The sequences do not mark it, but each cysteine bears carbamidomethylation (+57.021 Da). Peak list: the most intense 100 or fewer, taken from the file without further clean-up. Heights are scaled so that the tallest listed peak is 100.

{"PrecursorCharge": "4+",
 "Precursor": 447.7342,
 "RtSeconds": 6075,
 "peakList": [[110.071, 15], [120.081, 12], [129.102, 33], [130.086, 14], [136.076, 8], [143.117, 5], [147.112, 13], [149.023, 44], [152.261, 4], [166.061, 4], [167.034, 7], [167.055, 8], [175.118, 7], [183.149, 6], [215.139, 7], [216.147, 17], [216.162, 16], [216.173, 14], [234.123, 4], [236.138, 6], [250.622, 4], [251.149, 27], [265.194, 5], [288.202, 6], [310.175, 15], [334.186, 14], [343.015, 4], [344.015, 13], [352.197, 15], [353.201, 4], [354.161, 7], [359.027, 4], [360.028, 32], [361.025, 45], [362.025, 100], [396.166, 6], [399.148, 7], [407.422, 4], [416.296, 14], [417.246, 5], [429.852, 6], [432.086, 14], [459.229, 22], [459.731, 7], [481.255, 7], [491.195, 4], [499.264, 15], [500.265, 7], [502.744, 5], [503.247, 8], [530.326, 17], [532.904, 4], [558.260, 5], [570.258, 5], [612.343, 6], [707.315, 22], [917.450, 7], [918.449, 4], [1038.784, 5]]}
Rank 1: IHTFIATSPIHMEYK, confident, 99%
PTMs: none
Monoisotopic mass: 1786.9076 Da
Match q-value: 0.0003
Order taken from the database: I1-H2, A6-T7, P9-I10, M12-E13
Peak labels:
| m/z | ion |
|---|---|
| 110.07 | immonium H |
| 120.08 | immonium F |
| 129.10 | y1-H2O |
| 130.09 | y1-NH3 |
| 136.08 | immonium Y |
| 147.11 | y1 |
| 251.15 | b2 |
| 310.18 | y2 |
| 334.19 | b3-H2O |
| 352.20 | b3 |
| 353.20 | b3 13C |
| 354.16 | y5^2 |
| 459.23 | y7^2 |
| 459.73 | y7^2 13C |
| 481.26 | b4-H2O |
| 499.26 | b4 |
| 500.27 | b4 13C |
| 502.74 | y8^2 |
| 570.26 | y4 |
| 612.34 | b5 |
| 707.32 | y5 |
| 917.45 | y7 |
| 918.45 | y7 13C |

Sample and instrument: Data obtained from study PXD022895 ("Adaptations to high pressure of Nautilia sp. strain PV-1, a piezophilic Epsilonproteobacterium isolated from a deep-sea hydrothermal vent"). Sample from Nautilia sp. PV-1. Sample conditions: strain: PV-1; material: cells; genome: NZ_CP026530. The enzyme used for digestion was trypsin. The spectra were recorded on Q Exactive HF.